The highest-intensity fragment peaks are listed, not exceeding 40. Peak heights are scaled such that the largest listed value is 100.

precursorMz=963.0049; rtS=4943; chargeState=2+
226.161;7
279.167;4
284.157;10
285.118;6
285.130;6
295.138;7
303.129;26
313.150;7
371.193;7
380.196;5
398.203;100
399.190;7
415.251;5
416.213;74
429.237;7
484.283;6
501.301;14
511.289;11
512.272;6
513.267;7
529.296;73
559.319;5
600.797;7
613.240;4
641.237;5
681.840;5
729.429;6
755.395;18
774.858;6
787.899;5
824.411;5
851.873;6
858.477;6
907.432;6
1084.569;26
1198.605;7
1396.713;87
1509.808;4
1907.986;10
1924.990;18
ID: NTSLIPTNPEEAVNNALK, highly likely, 90%
Elemental formula: C82H137N23O30
Theoretical neutral mass: 1923.9902 Da
Bonds covered: 8 of 17
Protein match: Protoporphyrinogen oxidase (hem14, Q10062)
Protein positions: 389-406
Organism: Schizosaccharomyces pombe
Assignments: {"559.319": "y5", "729.429": "y7", "858.477": "y8", "1084.569": "y10", "1198.605": "y11", "1396.713": "y13", "1509.808": "y14", "755.395": "y14^2", "303.129": "b3", "416.213": "b4", "529.296": "b5", "285.118": "b3-18", "398.203": "b4-18", "399.190": "b4-17", "511.289": "b5-18", "512.272": "b5-17", "824.411": "b8-17", "501.301": "a5", "1924.990": "precursor", "295.138": "int. PTN-18", "313.150": "int. PTN", "415.251": "int. TSLI"}

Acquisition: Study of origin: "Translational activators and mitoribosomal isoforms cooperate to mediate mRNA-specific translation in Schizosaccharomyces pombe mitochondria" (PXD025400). The origin of the sample is Schizosaccharomyces pombe 927. Sample conditions: material: mitochondria; extract: anti-cMyc immunoprecipitate. The protease here was trypsin. The instrument was timsTOF Pro.